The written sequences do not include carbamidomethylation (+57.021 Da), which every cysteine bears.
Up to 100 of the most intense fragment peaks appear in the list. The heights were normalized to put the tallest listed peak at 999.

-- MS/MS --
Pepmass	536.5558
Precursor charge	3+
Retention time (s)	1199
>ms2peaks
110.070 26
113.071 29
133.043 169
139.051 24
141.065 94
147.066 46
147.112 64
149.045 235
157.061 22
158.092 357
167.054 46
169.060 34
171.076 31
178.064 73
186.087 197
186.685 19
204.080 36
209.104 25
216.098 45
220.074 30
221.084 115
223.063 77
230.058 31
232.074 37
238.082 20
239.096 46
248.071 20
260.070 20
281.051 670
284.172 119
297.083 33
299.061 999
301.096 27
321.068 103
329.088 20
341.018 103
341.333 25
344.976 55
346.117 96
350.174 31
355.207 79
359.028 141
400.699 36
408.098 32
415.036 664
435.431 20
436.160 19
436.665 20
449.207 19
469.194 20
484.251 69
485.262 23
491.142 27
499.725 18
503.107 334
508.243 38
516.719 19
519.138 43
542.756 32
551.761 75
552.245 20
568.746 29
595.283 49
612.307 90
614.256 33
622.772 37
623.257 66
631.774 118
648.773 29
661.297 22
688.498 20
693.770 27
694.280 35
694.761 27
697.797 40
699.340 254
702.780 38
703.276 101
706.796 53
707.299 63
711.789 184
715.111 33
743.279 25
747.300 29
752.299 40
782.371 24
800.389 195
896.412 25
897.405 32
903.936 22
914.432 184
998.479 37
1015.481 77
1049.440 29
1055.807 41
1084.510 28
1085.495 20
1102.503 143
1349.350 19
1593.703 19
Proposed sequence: NACCSTNTSQEAHK
Certainty: near certain
Other possibilities: none close
Modified residues: only the fixed ones; Precursor mass error: -0.5 ppm; Matched intensity: 38%
Fragment matches:
147.112  y1+
284.172  y2+
355.207  y3+
484.251  y4+
612.307  y5+
699.340  y6+
350.174  y6++
800.389  y7+
400.699  y7++
914.432  y8+
1015.481  y9+
508.243  y9++
1102.503  y10+
551.761  y10++
631.774  y11++
711.789  y12++
747.300  y13++
186.087  b2+
346.117  b3+
595.283  y5-NH3+
782.371  y7-H2O+
896.412  y8-H2O+
897.405  y8-NH3+
449.207  y8-NH3++
499.725  y9-NH3++
1084.510  y10-H2O+
542.756  y10-H2O++
622.772  y11-H2O++
623.257  y11-NH3++
702.780  y12-H2O++
703.276  y12-NH3++
169.060  b2-NH3+
329.088  b3-NH3+
158.092  a2+
408.098  int(CCS)
110.070  imm. H
133.043  imm. C(cam)

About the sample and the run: Organism: Homo sapiens. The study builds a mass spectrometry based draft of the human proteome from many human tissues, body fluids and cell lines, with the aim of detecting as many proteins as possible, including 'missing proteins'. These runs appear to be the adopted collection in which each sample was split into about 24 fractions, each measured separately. Enzyme: trypsin. Method used for fragmentation: HCD.